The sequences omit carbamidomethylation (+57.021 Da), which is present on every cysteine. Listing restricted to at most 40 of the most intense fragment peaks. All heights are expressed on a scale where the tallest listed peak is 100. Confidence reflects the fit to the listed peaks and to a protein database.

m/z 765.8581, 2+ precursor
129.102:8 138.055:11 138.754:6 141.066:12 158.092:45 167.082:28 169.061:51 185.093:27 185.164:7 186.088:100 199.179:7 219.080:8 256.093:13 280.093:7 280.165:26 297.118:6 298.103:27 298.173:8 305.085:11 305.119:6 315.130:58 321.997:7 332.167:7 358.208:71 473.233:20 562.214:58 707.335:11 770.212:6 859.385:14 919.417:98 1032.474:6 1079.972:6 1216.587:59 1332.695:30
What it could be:
- NAEPSIPDAYDPNK - 0.90
Mods: none
Mass error: +1.2 ppm
Explained intensity: 77%
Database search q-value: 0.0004
Fragment ions:
129.102 y1-H2O
158.092 a2
167.082 PS-H2O internal
169.061 b2-NH3
185.093 PS internal
186.088 b2
297.118 b3-H2O
298.103 b3-NH3
315.130 b3
358.208 y3
473.233 y4
562.214 PDAYD internal
707.335 y6
919.417 y8
1216.587 y11

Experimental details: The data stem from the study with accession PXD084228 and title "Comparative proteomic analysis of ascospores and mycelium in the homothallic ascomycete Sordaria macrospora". Organism of origin: Sordaria macrospora. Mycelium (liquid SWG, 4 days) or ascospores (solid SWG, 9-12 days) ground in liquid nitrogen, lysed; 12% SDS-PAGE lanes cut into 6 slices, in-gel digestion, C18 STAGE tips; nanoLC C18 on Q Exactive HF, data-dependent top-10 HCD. Digested with trypsin. Spectra from Q Exactive HF, fragmentation method HCD.